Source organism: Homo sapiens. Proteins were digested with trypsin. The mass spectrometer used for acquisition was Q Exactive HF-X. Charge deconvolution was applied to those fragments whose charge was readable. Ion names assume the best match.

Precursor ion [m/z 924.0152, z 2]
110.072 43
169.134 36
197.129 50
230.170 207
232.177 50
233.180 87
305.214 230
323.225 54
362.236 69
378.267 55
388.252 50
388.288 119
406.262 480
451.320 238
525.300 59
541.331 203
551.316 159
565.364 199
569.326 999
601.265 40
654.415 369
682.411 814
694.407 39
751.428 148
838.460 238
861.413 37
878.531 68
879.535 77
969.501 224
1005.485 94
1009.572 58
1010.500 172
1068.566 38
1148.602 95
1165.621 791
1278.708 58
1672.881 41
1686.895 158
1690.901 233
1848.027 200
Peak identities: b2 (569.326), b3 (682.411), y8 (1165.621), b1 (406.262), a3 (654.415), y1 (451.320), y5 (838.460), intact tag (305.214), y6 (969.501), a2 (541.331), y2 (565.364), b2-H2O (551.316), y4 (751.428), y8-NH3 (1148.602), b5 (878.531), y9 (1278.708), b6 (1009.572), a1 (378.267), internal-PV (197.129), internal-PVMSGE (601.265), y3 (694.407), y7 (1068.566), internal-PV-CO (169.134)
Proposed sequence: [+304.2071]-TYIPVMSGENK[+304.2071] 99%
Modified residues: a TMTpro tag on the N-terminus and a TMTpro tag on K11; Theoretical neutral mass: 1846.0156 Da; Mass error: +0.2 ppm; Explained intensity: 76%; Protein match: Titin (TTN, Q8WZ42); Location: 15452-15462; Organism: Homo sapiens; Neutral mass: 1846.016 Da; Residues whose order the peaks leave open: none